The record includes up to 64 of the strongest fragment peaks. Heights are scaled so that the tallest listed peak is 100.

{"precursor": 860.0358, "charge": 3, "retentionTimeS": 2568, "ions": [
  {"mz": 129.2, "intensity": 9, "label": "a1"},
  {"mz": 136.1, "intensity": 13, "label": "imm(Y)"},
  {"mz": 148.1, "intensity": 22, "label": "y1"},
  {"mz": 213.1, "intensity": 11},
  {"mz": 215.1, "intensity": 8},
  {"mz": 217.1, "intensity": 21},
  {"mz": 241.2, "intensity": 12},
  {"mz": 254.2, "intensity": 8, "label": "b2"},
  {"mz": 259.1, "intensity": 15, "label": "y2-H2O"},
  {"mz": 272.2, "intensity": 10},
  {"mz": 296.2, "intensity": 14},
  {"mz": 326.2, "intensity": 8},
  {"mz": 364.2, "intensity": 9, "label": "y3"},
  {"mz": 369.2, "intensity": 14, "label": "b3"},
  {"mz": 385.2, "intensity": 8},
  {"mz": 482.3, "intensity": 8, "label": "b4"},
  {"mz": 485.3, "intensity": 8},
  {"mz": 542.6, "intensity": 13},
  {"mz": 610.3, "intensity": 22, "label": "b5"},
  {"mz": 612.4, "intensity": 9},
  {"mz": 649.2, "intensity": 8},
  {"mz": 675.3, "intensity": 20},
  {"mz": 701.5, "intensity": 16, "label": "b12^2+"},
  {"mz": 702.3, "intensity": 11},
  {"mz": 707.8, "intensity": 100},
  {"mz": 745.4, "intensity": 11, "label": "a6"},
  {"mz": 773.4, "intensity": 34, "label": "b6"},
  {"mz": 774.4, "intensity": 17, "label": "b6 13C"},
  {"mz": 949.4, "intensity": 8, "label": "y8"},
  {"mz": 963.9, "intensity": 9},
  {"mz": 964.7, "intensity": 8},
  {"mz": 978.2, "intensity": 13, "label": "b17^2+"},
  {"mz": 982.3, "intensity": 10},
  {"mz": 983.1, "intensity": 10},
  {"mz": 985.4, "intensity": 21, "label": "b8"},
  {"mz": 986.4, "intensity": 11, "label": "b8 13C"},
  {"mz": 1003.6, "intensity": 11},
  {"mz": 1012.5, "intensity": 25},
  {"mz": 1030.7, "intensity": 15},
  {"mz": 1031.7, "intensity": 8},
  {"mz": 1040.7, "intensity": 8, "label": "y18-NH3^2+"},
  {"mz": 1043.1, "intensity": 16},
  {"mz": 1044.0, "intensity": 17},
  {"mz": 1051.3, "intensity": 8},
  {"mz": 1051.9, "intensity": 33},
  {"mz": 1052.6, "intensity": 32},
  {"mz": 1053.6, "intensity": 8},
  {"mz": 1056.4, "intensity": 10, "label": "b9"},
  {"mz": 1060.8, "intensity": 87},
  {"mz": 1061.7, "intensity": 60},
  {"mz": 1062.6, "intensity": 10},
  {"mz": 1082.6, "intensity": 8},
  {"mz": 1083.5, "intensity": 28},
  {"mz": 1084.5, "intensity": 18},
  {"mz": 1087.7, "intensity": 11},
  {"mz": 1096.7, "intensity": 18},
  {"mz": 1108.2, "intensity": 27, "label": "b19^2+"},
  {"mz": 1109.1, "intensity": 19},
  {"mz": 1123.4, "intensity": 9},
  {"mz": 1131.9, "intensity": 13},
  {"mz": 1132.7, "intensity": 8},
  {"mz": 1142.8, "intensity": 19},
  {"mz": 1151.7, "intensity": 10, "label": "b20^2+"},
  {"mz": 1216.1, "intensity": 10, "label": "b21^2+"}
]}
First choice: RPDIQYPDATDEDITSHMESEE 0.99
PTMs: none
Intensity explained: 29%
Bond coverage: 13 of 21
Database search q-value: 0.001
From protein: Osteopontin (SPP1, P10451)
Location: 176-197
Precursor neutral mass: 2577.086 Da
Specificity: one end was not made by the enzyme
Order not shown by the fragments: R1-P2, P7-D8, T10-E12, D13-I14, T15-H17, M18-E19

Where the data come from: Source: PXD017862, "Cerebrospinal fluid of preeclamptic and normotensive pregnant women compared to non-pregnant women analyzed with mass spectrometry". Sample from Homo sapiens. Sample conditions: material: cerebrospinal fluid. Digestion: trypsin. Fragment spectra were generated by HCD and measured on Orbitrap Fusion Lumos. Fragment m/z values are accurate only to about 0.5.